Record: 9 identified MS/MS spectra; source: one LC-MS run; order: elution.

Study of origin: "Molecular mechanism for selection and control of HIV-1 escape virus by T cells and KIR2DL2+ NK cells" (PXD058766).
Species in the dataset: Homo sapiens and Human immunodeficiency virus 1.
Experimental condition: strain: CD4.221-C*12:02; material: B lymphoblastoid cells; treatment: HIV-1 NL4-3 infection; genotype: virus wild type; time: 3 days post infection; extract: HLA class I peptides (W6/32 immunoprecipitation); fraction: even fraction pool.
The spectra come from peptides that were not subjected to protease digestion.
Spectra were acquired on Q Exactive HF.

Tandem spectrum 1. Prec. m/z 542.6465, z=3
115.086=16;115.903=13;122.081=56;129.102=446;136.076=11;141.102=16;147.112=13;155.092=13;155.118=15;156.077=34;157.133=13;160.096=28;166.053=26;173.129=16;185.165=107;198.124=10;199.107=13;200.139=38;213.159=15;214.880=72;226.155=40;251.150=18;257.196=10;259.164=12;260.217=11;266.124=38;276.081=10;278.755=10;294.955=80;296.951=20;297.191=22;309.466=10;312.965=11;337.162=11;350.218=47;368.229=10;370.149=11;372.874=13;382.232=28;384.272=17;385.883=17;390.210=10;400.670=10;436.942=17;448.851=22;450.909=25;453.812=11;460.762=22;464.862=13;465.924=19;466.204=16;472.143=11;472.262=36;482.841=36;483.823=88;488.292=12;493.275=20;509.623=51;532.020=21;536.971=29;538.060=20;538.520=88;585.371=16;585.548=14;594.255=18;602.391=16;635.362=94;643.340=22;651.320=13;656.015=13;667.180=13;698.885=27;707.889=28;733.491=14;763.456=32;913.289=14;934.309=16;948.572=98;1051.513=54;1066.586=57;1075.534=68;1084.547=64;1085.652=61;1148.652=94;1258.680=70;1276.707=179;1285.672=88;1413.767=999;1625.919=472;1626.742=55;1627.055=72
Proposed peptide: VIHQAEGKKFNRAK
Match confidence: 99%
Molecular formula: C72H120N24O19 | Mass error: +0.9 ppm | Share of listed intensity explained: 58% | Source protein: Beta-1,4-galactosyltransferase 4 (B4GALT4, O60513) | Order taken from the database: A5-E6, G7-K8, N11-A13
Identified fragments: {"129.102": "y1-H2O", "147.112": "y1", "185.165": "a2", "200.139": "y2-H2O", "213.159": "b2", "337.162": "internal HQA", "350.218": "b3", "382.232": "y6++", "390.210": "internal KFN", "466.204": "internal HQAE", "488.292": "y4", "509.623": "y13+++", "536.971": "precursor-NH3+++", "635.362": "y5", "763.456": "y6", "948.572": "y8", "1148.652": "y10", "1276.707": "y11", "1413.767": "y12", "1625.919": "precursor"}

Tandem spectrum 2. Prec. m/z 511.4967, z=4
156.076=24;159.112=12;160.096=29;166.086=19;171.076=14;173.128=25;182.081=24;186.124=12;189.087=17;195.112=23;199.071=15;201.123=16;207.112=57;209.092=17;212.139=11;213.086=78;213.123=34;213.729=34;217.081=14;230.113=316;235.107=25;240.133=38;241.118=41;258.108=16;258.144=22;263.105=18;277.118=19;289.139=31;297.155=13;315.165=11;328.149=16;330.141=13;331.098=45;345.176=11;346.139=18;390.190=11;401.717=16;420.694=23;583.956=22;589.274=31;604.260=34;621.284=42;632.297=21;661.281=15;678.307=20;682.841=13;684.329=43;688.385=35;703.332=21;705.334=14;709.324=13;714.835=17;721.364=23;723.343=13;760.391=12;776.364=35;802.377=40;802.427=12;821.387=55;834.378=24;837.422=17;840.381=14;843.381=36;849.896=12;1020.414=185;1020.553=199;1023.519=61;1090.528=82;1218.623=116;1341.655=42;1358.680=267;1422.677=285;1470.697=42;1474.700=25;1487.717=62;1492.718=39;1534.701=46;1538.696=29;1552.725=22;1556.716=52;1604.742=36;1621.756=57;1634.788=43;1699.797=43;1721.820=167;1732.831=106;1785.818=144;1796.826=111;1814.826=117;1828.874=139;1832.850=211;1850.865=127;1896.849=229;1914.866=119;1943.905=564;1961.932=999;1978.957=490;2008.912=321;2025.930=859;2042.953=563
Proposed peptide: KESFEGM(+15.99)KMRSTKQEPN
Match confidence: 95%
Molecular formula: C84H139N25O30S2 | Mass error: +0.8 ppm | Share of listed intensity explained: 35% | Source protein: Transmembrane protein 87A (TMEM87A, Q8NBN3) | Order taken from the database: M9-T12, K13-E15, P16-N17
Identified fragments: {"213.086": "y2-NH3", "230.113": "y2", "240.133": "b2-H2O", "241.118": "b2-NH3", "258.144": "b2", "328.149": "b3-NH3", "345.176": "b3", "604.260": "b5-NH3", "621.284": "b5", "661.281": "b6-NH3", "678.307": "b6", "703.332": "y12-NH3++", "714.835": "b12++", "776.364": "y13++", "849.896": "y14++", "1090.528": "y9", "1218.623": "y10", "1358.680": "y12-CH4SO", "1422.677": "y12", "1487.717": "y13-CH4SO", "1534.701": "y13-NH3", "1634.788": "y14-CH4SO", "1721.820": "y15-CH4SO", "1785.818": "y15", "1796.826": "b15-NH3", "1850.865": "y16-CH4SO", "1896.849": "y16-H2O", "1914.866": "y16", "2042.953": "precursor"}

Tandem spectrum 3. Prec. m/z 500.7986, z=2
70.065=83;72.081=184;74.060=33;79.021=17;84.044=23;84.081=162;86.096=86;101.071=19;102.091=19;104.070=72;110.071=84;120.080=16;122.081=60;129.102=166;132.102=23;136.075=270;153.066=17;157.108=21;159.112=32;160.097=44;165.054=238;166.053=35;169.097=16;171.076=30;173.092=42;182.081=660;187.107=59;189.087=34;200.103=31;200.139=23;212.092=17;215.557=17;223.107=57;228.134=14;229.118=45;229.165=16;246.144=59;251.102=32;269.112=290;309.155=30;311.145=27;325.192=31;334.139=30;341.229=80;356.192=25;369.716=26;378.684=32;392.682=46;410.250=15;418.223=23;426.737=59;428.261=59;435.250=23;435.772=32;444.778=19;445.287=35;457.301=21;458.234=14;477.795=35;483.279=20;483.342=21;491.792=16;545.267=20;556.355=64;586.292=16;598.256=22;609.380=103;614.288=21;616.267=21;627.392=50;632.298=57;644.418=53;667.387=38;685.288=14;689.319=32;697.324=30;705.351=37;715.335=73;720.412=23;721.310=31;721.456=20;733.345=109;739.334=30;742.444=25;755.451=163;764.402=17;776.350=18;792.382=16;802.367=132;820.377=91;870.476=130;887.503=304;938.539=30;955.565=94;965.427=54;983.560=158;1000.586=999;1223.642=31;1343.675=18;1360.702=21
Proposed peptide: RAISKAQNL
Match confidence: 90%
Molecular formula: C42H77N15O13 | Mass error: +0.1 ppm | Share of listed intensity explained: 30% | Source protein: WD repeat- and FYVE domain-containing protein 4 (WDFY4, Q6ZS81) | Order taken from the database: R1-I3
Identified fragments: {"84.044": "Q-NH3 immonium", "84.081": "K-NH3 immonium", "86.096": "L/I immonium", "101.071": "Q immonium", "132.102": "y1", "228.134": "y2-H2O", "229.118": "y2-NH3", "246.144": "y2", "341.229": "b3", "356.192": "y3-H2O", "369.716": "b7-NH3++", "410.250": "b4-H2O", "426.737": "b8-NH3++", "428.261": "b4", "435.250": "b8++", "491.792": "precursor-H2O++", "556.355": "b5", "609.380": "b6-H2O", "627.392": "b6", "755.451": "b7", "1000.586": "precursor"}

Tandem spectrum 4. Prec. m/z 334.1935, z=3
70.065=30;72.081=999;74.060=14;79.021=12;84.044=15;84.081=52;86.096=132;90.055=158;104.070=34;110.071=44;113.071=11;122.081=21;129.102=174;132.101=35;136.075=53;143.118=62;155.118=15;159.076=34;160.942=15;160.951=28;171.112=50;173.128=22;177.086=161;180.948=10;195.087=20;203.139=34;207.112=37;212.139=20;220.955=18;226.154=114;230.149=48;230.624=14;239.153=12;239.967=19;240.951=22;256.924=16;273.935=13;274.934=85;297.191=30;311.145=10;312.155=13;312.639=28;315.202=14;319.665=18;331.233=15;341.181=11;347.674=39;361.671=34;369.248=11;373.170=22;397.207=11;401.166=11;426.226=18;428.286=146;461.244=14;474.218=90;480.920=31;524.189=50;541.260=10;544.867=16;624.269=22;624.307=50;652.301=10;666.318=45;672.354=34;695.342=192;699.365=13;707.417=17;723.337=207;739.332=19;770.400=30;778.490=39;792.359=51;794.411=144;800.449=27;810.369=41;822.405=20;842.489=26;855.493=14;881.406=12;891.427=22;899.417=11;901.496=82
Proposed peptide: VTKEDPKAL
Match confidence: 99%
Molecular formula: C44H77N11O15 | Mass error: -1.4 ppm | Share of listed intensity explained: 40% | Source protein: DNA fragmentation factor subunit alpha (DFFA, O00273) | Order taken from the database: E4-D5
Identified fragments: {"70.065": "P immonium", "72.081": "V immonium", "74.060": "T immonium", "84.044": "E-H2O immonium", "84.081": "K-NH3 immonium", "86.096": "L/I immonium", "132.101": "y1", "173.128": "a2", "203.139": "y2", "297.191": "internal PKA", "331.233": "y3", "341.181": "internal DPK", "373.170": "internal KED", "428.286": "y4", "474.218": "internal TKED", "672.354": "y6", "800.449": "y7", "901.496": "y8"}

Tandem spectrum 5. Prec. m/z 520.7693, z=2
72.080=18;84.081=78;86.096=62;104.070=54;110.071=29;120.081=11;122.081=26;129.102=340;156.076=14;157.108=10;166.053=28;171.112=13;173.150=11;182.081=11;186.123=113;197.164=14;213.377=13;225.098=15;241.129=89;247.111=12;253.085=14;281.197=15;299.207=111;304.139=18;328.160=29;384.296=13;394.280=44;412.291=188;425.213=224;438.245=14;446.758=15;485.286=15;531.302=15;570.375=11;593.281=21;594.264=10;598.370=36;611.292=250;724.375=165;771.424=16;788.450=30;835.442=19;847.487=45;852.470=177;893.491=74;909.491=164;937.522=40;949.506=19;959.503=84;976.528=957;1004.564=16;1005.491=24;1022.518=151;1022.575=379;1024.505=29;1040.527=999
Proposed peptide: RAFGVTRSM(+15.99)
Match confidence: 90%
Molecular formula: C43H73N15O13S | Mass error: +0.7 ppm | Share of listed intensity explained: 21% | Source protein: DNA polymerase eta (POLH, Q9Y253) | Order taken from the database: R1-V5, T6-R7
Identified fragments: {"72.080": "V immonium", "120.081": "F immonium", "166.053": "y1", "253.085": "y2", "438.245": "b8++", "531.302": "b5", "771.424": "b7-NH3", "788.450": "b7", "1040.527": "precursor"}

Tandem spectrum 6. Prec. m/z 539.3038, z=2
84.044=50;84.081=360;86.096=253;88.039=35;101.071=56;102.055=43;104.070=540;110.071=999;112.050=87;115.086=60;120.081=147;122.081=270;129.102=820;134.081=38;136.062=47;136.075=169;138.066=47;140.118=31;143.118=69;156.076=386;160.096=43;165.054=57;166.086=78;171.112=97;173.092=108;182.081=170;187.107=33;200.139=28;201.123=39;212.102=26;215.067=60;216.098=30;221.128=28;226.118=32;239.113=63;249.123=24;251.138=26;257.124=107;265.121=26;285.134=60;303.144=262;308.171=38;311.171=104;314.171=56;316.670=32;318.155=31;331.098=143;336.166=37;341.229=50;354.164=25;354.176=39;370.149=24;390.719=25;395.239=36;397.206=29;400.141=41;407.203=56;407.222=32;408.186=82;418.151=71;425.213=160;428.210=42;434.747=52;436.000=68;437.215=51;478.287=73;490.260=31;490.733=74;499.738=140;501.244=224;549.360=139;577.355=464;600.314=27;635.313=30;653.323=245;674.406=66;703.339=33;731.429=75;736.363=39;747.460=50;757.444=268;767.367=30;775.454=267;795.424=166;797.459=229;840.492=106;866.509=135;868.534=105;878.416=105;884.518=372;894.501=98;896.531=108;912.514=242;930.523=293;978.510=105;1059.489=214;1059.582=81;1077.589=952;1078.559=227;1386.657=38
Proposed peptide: LARHVPTHF
Match confidence: 99%
Molecular formula: C50H76N16O11 | Mass error: +4.7 ppm | Share of listed intensity explained: 39% | Source protein: Zinc finger protein AEBP2 (AEBP2, Q6ZN18) | Order taken from the database: L1-R3
Identified fragments: {"86.096": "L/I immonium", "110.071": "H immonium", "120.081": "F immonium", "166.086": "y1", "285.134": "y2-H2O", "303.144": "y2", "318.155": "internal PTH-H2O", "336.166": "internal PTH", "341.229": "b3", "478.287": "b4", "501.244": "y4", "549.360": "a5", "577.355": "b5", "600.314": "y5", "674.406": "b6", "747.460": "a7", "757.444": "b7-H2O", "775.454": "b7", "884.518": "a8", "894.501": "b8-H2O", "912.514": "b8", "1077.589": "precursor"}

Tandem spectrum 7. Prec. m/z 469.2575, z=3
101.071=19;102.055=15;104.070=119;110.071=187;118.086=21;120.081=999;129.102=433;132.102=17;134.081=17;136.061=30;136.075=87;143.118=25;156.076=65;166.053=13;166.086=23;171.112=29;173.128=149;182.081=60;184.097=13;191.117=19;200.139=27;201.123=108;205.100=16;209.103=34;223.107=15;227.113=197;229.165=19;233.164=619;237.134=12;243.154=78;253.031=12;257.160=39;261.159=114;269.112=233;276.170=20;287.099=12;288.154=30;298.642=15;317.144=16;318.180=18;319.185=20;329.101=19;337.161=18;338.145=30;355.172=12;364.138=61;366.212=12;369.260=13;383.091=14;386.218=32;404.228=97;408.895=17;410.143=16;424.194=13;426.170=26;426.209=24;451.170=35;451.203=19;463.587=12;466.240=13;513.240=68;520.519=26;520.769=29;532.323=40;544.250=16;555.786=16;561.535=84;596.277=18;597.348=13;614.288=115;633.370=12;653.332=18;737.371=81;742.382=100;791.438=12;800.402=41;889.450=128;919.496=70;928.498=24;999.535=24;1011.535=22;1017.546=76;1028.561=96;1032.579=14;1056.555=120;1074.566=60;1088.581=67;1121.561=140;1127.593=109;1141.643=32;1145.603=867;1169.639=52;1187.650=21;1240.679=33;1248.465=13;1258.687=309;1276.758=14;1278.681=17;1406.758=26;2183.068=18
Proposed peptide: FLGAKFKTSAQHA
Match confidence: 99%
Molecular formula: C65H100N18O17 | Mass error: -0.5 ppm | Share of listed intensity explained: 59% | Source protein: C-X-C chemokine receptor type 4 (CXCR4, P61073) | Order taken from the database: H12-A13
Identified fragments: {"101.071": "Q immonium", "110.071": "H immonium", "120.081": "F immonium", "143.118": "internal LG-CO", "171.112": "internal LG", "200.139": "internal AK", "209.103": "y2-H2O", "227.113": "y2", "233.164": "a2", "257.160": "internal GAK", "261.159": "b2", "276.170": "internal KF", "298.642": "y6-H2O++", "318.180": "b3", "337.161": "y3-H2O", "338.145": "y3-NH3", "355.172": "y3", "404.228": "internal GAKF", "424.194": "internal SAQH", "426.209": "y4", "513.240": "y5", "596.277": "y6-H2O", "614.288": "y6", "742.382": "y7", "889.450": "y8", "999.535": "y9-H2O", "1017.546": "y9", "1088.581": "y10", "1127.593": "y11-H2O", "1145.603": "y11", "1240.679": "y12-H2O", "1258.687": "y12"}

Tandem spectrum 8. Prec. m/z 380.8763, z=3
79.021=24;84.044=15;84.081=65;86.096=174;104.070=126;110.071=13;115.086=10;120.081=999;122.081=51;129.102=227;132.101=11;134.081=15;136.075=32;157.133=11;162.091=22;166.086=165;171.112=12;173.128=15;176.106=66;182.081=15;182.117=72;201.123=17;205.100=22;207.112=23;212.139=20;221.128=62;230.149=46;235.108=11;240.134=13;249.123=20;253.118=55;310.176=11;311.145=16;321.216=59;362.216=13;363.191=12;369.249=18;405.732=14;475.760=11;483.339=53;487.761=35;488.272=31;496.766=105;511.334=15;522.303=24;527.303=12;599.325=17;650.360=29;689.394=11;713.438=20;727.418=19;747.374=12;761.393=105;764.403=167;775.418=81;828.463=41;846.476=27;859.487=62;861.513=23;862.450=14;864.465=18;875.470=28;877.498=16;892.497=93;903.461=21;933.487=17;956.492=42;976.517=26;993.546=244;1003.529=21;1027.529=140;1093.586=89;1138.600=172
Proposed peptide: FTKNQRISF
Match confidence: 99%
Molecular formula: C52H81N15O14 | Mass error: -1.5 ppm | Share of listed intensity explained: 55% | Source protein: 2'-5'-oligoadenylate synthase 2 (OAS2, P29728) | Order taken from the database: none
Identified fragments: {"84.044": "Q-NH3 immonium", "84.081": "K-NH3 immonium", "86.096": "L/I immonium", "120.081": "F immonium", "166.086": "y1", "173.128": "internal IS-CO", "201.123": "internal IS", "212.139": "internal TK-H2O", "221.128": "a2", "230.149": "internal TK", "235.108": "y2-H2O", "249.123": "b2", "253.118": "y2", "488.272": "b8++", "522.303": "y4", "527.303": "internal KNQR", "650.360": "y5", "747.374": "y6-NH3", "764.403": "y6", "775.418": "b6", "875.470": "y7-NH3", "892.497": "y7", "976.517": "y8-NH3", "993.546": "y8"}

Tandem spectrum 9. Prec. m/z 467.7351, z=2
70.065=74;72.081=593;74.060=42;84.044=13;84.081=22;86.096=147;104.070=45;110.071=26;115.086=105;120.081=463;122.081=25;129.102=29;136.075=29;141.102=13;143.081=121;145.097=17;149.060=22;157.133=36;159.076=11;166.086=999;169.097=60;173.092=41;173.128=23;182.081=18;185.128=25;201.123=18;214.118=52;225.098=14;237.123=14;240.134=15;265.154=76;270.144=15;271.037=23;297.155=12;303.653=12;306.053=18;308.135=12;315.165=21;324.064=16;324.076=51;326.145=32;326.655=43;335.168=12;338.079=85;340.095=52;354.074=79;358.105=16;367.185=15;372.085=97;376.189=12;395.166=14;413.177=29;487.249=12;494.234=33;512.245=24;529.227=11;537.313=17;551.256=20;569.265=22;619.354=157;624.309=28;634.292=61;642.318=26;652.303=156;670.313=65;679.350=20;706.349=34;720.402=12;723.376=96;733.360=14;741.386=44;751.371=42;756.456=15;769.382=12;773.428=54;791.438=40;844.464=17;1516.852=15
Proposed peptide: TSHSVGTVF
Match confidence: 99%
Molecular formula: C41H63N11O14 | Mass error: +0.1 ppm | Share of listed intensity explained: 58% | Source protein: Protein PHTF2 (PHTF2, Q8N3S3) | Order taken from the database: T1-H3
Identified fragments: {"72.081": "V immonium", "74.060": "a1", "110.071": "H immonium", "120.081": "F immonium", "159.076": "internal GT", "166.086": "y1", "173.128": "internal TV-CO", "201.123": "internal TV", "225.098": "internal SH", "265.154": "y2", "308.135": "b3-H2O", "326.145": "b3", "326.655": "b7-H2O++", "376.189": "b8-H2O++", "395.166": "b4-H2O", "413.177": "b4", "494.234": "b5-H2O", "512.245": "b5", "551.256": "b6-H2O", "569.265": "b6", "642.318": "a7", "652.303": "b7-H2O", "670.313": "b7", "741.386": "a8", "751.371": "b8-H2O", "769.382": "b8"}